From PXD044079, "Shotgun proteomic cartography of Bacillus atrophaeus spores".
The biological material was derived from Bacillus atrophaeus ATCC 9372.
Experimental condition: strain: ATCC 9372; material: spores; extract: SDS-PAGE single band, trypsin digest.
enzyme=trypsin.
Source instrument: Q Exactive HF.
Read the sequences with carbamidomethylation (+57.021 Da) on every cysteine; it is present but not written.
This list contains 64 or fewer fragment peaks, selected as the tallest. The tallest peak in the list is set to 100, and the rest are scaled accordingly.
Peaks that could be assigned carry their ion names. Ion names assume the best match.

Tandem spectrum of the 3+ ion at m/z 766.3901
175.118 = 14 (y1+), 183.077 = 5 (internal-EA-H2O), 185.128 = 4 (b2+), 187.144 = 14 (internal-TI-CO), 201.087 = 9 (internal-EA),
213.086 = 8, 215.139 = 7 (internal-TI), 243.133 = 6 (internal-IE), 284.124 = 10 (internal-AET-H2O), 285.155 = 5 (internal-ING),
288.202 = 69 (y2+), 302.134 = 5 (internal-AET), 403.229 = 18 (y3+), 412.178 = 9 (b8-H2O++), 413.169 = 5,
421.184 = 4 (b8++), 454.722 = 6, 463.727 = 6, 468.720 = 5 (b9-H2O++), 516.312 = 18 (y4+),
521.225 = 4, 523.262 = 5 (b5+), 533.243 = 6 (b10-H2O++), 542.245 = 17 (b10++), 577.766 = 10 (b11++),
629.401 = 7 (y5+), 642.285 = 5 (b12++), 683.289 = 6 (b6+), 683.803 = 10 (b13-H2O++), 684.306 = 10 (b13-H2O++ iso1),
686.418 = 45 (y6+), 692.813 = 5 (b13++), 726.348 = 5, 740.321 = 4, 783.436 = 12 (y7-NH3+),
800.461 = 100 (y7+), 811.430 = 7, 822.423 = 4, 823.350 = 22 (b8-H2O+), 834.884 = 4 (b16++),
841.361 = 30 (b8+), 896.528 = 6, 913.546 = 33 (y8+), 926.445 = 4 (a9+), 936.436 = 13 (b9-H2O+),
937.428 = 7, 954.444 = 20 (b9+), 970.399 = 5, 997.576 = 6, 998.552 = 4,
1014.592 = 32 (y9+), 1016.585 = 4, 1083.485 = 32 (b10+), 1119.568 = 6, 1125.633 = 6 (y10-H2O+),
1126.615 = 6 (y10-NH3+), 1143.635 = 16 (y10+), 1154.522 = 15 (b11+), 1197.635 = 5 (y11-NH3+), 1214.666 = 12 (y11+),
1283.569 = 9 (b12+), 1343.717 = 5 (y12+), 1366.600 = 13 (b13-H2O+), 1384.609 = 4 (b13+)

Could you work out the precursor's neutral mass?
2296.148 Da, i.e. (m/z − 1.00728) × 3.

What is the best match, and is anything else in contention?
1. LANHSCGTIEAETINGLIDLR (confident, 99%)

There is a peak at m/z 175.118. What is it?
That peak, m/z 175.118, is y1+: the last residue (R), charge 1+.

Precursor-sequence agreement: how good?
Expected m/z 766.3900; deviation +0.1 ppm.